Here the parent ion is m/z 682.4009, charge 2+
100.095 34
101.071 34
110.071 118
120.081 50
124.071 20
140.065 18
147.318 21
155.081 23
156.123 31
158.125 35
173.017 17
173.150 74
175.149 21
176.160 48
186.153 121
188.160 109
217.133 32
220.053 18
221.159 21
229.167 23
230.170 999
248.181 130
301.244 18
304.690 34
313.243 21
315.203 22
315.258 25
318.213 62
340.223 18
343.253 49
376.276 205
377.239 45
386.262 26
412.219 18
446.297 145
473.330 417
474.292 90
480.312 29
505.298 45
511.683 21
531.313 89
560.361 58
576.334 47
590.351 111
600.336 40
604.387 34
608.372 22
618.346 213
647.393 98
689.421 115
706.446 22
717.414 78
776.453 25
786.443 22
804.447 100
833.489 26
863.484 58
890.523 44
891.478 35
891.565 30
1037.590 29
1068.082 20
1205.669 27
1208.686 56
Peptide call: (tmt)-PFGSVSSPK(tmt) - 99%
Modifications: a TMT 6/10/11-plex tag on the N-terminus and a TMT 6/10/11-plex tag on K9
Theoretical neutral mass: 1362.7913 Da
Matched intensity: 65%
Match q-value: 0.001
Protein: PDZ and LIM domain protein 5 (PDLIM5, Q96HC4)
Organism: Homo sapiens
Order not fixed by the main ion series: none
Peak annotations: 120.081 -> immonium F, 230.170 -> intact tag, 376.276 -> y1, 446.297 -> a2, 473.330 -> y2, 474.292 -> b2, 531.313 -> b3, 560.361 -> y3, 590.351 -> a4, 600.336 -> b4-H2O, 618.346 -> b4, 647.393 -> y4, 689.421 -> a5, 717.414 -> b5, 776.453 -> a6, 786.443 -> b6-H2O, 804.447 -> b6, 833.489 -> y6, 863.484 -> a7, 890.523 -> y7, 891.478 -> b7, 1037.590 -> y8

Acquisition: Sample source (organism): Homo sapiens. The sample: material: secretome (cell culture supernatant). The digest was prepared with trypsin. Instrument = Q Exactive.